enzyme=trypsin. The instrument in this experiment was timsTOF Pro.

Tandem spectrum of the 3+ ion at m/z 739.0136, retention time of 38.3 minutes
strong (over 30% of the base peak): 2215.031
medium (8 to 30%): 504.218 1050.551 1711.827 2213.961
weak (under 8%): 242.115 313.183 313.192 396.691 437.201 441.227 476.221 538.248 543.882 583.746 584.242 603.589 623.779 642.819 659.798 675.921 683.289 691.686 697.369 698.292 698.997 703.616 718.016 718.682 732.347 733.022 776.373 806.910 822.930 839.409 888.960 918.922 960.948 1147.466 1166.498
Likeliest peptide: M(ox)DQIPSKDSM(ox)PGSLYSDLAK - 0.60
Assigned peaks:
int(PGS)	242.115
a4	476.221
b4	504.218
b5-NH3	584.242
y12++	642.819
parent-H2O+++	733.022
y10	1050.551
b10-H2O	1147.466
y16	1711.827
parent	2215.031